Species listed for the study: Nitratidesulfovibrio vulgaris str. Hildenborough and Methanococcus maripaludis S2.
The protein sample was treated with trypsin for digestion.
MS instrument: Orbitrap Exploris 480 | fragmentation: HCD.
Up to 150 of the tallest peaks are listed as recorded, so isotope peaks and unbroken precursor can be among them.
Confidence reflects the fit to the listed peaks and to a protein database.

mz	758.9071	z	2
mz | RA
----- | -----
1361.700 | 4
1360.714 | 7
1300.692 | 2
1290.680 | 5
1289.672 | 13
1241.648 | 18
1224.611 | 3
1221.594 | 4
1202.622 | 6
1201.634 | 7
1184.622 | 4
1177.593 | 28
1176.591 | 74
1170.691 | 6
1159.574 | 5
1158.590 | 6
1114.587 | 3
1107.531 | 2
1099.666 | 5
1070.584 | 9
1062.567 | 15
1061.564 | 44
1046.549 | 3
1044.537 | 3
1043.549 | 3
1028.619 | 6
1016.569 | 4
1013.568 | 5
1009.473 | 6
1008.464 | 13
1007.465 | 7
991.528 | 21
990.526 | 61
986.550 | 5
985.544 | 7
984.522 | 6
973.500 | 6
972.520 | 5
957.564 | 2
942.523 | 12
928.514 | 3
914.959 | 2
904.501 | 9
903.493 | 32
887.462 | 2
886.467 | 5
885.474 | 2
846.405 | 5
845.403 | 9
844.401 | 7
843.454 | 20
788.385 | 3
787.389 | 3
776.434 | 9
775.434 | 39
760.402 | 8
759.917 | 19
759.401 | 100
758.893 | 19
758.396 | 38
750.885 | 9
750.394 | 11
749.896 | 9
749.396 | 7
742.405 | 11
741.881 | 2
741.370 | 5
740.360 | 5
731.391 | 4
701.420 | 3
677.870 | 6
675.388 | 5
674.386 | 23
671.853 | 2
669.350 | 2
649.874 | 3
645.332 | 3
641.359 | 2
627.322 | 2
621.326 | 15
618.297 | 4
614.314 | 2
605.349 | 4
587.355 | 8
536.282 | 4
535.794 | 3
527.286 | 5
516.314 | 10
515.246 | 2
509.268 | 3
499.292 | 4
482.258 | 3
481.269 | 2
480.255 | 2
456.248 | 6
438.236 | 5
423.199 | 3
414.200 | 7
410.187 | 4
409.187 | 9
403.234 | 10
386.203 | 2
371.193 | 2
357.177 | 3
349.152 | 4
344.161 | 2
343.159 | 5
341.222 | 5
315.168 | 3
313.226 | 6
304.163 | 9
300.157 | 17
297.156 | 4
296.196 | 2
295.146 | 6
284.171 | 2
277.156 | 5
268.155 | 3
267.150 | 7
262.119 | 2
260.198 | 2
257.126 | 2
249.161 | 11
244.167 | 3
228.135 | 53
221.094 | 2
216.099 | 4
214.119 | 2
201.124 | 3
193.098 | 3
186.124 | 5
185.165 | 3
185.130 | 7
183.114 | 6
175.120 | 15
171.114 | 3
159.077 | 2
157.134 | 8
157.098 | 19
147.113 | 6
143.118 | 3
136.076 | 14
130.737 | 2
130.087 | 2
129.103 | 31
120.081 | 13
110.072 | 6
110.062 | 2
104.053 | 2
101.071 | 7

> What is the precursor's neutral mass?
1515.800 Da. Working: subtract the proton mass 1.00728 from the m/z, then multiply by 2.

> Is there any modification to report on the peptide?
No, none.

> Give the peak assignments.
101.071 -> Imm-Q | 129.103 -> a2+ | 143.118 -> internal VA-CO | 157.098 -> b2+ | 157.134 -> internal AL-CO | 159.077 -> internal AS | 171.114 -> internal VA | 175.120 -> y1+ | 185.130 -> internal AL | 216.099 -> internal SQ | 228.135 -> b3+ | 300.157 -> internal ALD | 304.163 -> y2+ | 313.226 -> a4+ | 341.222 -> b4+ | 371.193 -> internal ALDA | 386.203 -> y3-NH3+ | 403.234 -> y3+ | 438.236 -> b5-H2O+ | 456.248 -> b5+ | 499.292 -> y4-NH3+ | 516.314 -> y4+ | 527.286 -> b6+ | 587.355 -> y5+ | 614.314 -> b7+ | 671.853 -> y13-H2O++ | 674.386 -> y6+ | 675.388 -> y6+ 13C | 749.896 -> p-H2O++ | 750.394 -> p-NH3++ | 775.434 -> y7+ | 776.434 -> y7+ 13C | 886.467 -> y8-NH3+ | 903.493 -> y8+ | 904.501 -> y8+ 13C | 972.520 -> y9-H2O+ | 973.500 -> y9-NH3+ | 990.526 -> y9+ | 991.528 -> y9+ 13C | 1043.549 -> y10-H2O+ | 1044.537 -> y10-NH3+ | 1061.564 -> y10+ | 1062.567 -> y10+ 13C | 1114.587 -> b12+ | 1158.590 -> y11-H2O+ | 1159.574 -> y11-NH3+ | 1176.591 -> y11+ | 1177.593 -> y11+ 13C | 1289.672 -> y12+ | 1290.680 -> y12+ 13C | 1360.714 -> y13+

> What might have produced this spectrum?
GVALDASQTSALVER
Assignment confidence: confident, 99%

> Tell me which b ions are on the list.
b2, b3, b4, b5, b6, b7 and b12.

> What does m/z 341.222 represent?
That's b4+ at m/z 341.222, in other words the first 4 residues (GVAL), charge 1+.